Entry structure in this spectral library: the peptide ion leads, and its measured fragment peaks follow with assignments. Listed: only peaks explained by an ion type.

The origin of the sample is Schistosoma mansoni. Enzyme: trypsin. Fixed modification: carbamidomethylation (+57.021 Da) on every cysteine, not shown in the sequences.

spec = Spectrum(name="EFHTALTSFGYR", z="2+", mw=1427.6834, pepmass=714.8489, data=[(110.071,7148,"imm H"),(120.081,640,"imm F"),(136.076,507,"imm Y"),(158.092,345,"y1-17"),(175.119,1139,"y1"),(211.119,138,"HT-28 internal"),(221.103,255,"HT-18 internal"),(239.114,1095,"HT internal"),(249.123,569,"a2"),(285.135,518,"FH internal"),(321.156,149,"y2-17"),(378.177,250,"y3-17"),(395.205,166,"y3"),(396.167,2021,"b3-18"),(414.178,2076,"b3"),(497.215,892,"b4-18"),(515.225,536,"b4"),(525.245,142,"y4-17"),(542.274,339,"y4"),(567.786,478,"y10-18^2"),(568.252,803,"b5-18"),(586.263,214,"b5"),(629.303,997,"y5"),(730.353,3776,"y6"),(843.436,4465,"y7"),(914.473,8110,"y8"),(997.518,796,"y9-18"),(1015.520,9999,"y9"),(1152.580,905,"y10")])
Conf.: 99%

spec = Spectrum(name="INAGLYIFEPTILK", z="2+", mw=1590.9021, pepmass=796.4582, data=[(120.081,2810,"imm F"),(129.103,3288,"y1-18"),(136.076,3967,"imm Y"),(147.113,845,"y1"),(181.097,521,"PT-18 internal"),(186.087,2971,"NA internal"),(199.108,1108,"PT internal"),(211.109,433,"b2-17"),(228.134,4221,"b2"),(242.150,780,"AGL internal"),(243.109,3596,"NAG internal"),(249.161,609,"LY-28 internal"),(260.197,828,"y2"),(277.154,616,"LY internal"),(294.183,893,"PTI-18 internal"),(299.172,1041,"b3"),(312.193,2361,"PTI internal"),(339.167,1983,"b4-17"),(356.193,2822,"b4"),(390.239,475,"LYI internal"),(405.214,654,"AGLY internal"),(425.276,1039,"PTIL internal"),(452.250,548,"b5-17"),(553.372,519,"y5-18"),(571.381,9999,"y5"),(847.494,4638,"y7"),(960.575,3684,"y8"),(1123.642,7050,"y9")])
Conf.: 99%

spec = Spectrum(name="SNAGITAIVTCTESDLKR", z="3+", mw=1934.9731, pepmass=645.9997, data=[(145.097,441,"TA-28 internal"),(158.093,722,"y1-17"),(173.092,1050,"TA internal"),(173.128,630,"VT-28 internal"),(175.119,4225,"y1"),(185.056,904,"b2-17"),(197.128,457,"IT-18 internal"),(201.124,755,"VT internal"),(202.082,4420,"b2"),(203.102,831,"TE-28 internal"),(215.139,535,"IT internal"),(231.097,405,"TE internal"),(254.150,545,"GIT-18 internal"),(268.166,425,"ITA-18 internal"),(272.160,495,"GIT internal"),(273.119,1054,"b3"),(286.176,1676,"ITA internal"),(313.115,1711,"b4-17"),(330.142,773,"b4"),(343.197,939,"AGIT internal"),(385.245,448,"TAIV internal"),(416.297,954,"y3"),(618.358,1097,"y5"),(747.401,1290,"y6"),(848.448,2706,"y7"),(1008.479,4324,"y8"),(1109.527,9999,"y9"),(1208.594,7839,"y10"),(1321.683,1358,"y11")])
Conf.: 99%

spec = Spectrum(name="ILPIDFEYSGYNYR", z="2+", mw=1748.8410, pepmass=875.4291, data=[(136.076,513,"imm Y"),(175.119,532,"y1"),(183.149,4855,"LP-28 internal"),(199.181,1803,"a2"),(211.144,1525,"LP internal"),(227.175,716,"b2"),(235.107,319,"DF-28 internal"),(263.102,216,"DF internal"),(277.120,131,"FE internal"),(326.171,3925,"PID internal"),(338.182,194,"y2"),(392.146,155,"DFE internal"),(439.255,120,"LPID internal"),(440.183,157,"FEY internal"),(452.226,247,"y3"),(473.241,499,"PIDF internal"),(602.283,732,"PIDFE internal"),(615.288,462,"y4"),(672.311,1097,"y5"),(759.341,3054,"y6"),(922.406,5122,"y7"),(1033.445,366,"y8-18"),(1051.448,3940,"y8"),(1198.516,5517,"y9"),(1296.524,444,"y10-17"),(1313.542,9999,"y10"),(1426.629,1778,"y11"),(1523.676,3623,"y12")])
Conf.: 99%